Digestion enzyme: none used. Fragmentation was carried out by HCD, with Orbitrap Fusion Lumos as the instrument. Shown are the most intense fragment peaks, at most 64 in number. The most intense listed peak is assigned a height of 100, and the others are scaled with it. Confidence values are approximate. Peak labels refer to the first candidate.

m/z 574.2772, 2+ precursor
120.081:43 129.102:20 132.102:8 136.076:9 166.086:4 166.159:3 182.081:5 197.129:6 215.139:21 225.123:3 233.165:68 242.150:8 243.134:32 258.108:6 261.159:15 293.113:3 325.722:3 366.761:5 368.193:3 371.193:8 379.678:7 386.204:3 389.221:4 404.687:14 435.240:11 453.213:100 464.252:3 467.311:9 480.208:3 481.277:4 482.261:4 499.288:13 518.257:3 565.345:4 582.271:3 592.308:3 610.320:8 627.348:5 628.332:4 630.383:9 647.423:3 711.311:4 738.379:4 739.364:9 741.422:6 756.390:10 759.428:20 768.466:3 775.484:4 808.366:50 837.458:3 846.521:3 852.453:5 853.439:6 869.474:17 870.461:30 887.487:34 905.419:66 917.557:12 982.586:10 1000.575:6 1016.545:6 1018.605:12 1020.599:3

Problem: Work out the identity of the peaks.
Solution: 166.086 y1, 582.271 y4, 711.311 y5, 808.366 y6, 404.687 y6^2, 905.419 y7, 453.213 y7^2, 243.134 b2, 225.123 b2-H2O, 215.139 a2, 120.081 imm(F)

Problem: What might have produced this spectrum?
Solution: IEPPERMEF (prob. 99%)
Probable second peptide in the scan: FLQEKLQEI (2+), giving 132.102 y1, 261.159 b2, 389.221 b3, 630.383 y5, 759.428 y6, 887.487 y7, 1016.545 b8